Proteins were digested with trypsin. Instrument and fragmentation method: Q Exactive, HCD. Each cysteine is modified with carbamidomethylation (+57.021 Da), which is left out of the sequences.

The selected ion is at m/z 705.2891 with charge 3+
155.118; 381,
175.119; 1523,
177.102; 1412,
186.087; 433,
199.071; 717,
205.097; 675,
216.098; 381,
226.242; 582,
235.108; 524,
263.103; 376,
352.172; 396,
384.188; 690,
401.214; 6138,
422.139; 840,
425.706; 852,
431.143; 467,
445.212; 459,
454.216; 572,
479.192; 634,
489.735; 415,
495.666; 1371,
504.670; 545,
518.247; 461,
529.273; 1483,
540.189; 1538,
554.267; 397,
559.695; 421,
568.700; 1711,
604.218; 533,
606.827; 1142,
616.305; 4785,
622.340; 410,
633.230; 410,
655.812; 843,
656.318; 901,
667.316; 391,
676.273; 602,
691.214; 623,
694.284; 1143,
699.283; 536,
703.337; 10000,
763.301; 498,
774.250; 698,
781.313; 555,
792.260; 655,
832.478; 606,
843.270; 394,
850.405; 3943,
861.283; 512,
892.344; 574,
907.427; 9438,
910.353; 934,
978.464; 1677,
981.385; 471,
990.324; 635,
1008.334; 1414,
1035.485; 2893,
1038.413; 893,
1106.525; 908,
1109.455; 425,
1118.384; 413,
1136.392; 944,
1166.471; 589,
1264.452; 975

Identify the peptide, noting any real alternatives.
- FDS[+79.9663]FNTSEAGAGFSSQPER (prob. 98%)

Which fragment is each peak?
- 703.337: y6
- 907.427: y8
- 401.214: y3
- 616.305: y5
- 850.405: y7
- 1035.485: y10
- 978.464: y9
- 175.119: y1
- 529.273: y4
- 1008.334: b8
- 177.102: internal GF-CO
- 694.284: b6-H3PO4
- 1264.452: b12
- 1136.392: b10
- 910.353: b8-H3PO4
- 1106.525: y11
- 1038.413: b10-H3PO4
- 425.706: y7 2+
- 774.250: b6-H2O
- 384.188: y3-NH3
- 205.097: internal GF
- 792.260: b6
- 990.324: b8-H2O
- 479.192: b4-H3PO4
- 691.214: b5
- 1166.471: b12-H3PO4
- 454.216: y8 2+
- 781.313: b7-H3PO4
- 699.283: prec-H2O 3+
- 235.108: a2
- 861.283: b7-H2O
- 981.385: b9-H3PO4
- 518.247: y10 2+
- 445.212: y8-H2O 2+
- 186.087: internal GAG
- 1109.455: b11-H3PO4
- 489.735: y9 2+
- 1118.384: b10-H2O
- 352.172: y6 2+
- 216.098: internal NT
- 263.103: b2